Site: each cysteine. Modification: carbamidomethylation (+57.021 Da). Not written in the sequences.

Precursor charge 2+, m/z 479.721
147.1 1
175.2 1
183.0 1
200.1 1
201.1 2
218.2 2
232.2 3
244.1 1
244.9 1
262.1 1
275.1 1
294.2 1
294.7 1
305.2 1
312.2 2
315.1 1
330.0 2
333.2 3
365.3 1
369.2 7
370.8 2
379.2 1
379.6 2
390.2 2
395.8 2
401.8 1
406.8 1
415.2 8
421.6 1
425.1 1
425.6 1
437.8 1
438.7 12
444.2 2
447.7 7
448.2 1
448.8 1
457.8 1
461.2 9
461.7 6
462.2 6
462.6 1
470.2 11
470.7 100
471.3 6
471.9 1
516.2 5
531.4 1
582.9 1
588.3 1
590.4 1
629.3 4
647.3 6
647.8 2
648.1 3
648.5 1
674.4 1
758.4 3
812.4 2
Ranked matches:
* EAELM[Oxidation]HGR (prob. 99%)
Mods: oxidation on M5
Elemental formula: C38H63N13O14S
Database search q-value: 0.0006
Protein: Uncharacterized protein (AB1Y20_013864, A0AB34IE70)
Species: Prymnesium parvum
Peak annotations:
147.1 1 ?
175.2 1 ?
183.0 1 ?
200.1 1 ?
201.1 2 ?
218.2 2 ?
232.2 3 y2
244.1 1 ?
244.9 1 ?
262.1 1 ?
275.1 1 ?
294.2 1 ?
294.7 1 ?
305.2 1 ?
312.2 2 ?
315.1 1 ?
330.0 2 ?
333.2 3 ?
365.3 1 ?
369.2 7 y3
370.8 2 y6-H2O 2+
379.2 1 ?
379.6 2 y6 2+
390.2 2 ?
395.8 2 ?
401.8 1 ?
406.8 1 ?
415.2 8 ?
421.6 1 ?
425.1 1 ?
425.6 1 ?
437.8 1 ?
438.7 12 ?
444.2 2 ?
447.7 7 ?
448.2 1 ?
448.8 1 ?
457.8 1 ?
461.2 9 ?
461.7 6 ?
462.2 6 ?
462.6 1 ?
470.2 11 ?
470.7 100 parent-H2O 2+
471.3 6 ?
471.9 1 ?
516.2 5 y4
531.4 1 ?
582.9 1 ?
588.3 1 ?
590.4 1 ?
629.3 4 y5
647.3 6 ?
647.8 2 ?
648.1 3 ?
648.5 1 ?
674.4 1 ?
758.4 3 y6
812.4 2 ?

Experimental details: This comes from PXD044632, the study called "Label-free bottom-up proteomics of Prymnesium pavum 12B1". Origin (species): Prymnesium parvum. Conditions of this sample: strain: 12B1; material: lyophilized cell pellet; extract: tryptic peptides (urea/SDS lysate). Protease used: trypsin. MS2 spectra: CID, acquired on Orbitrap Fusion. Fragment masses are of low resolution, good to about 0.5 m/z.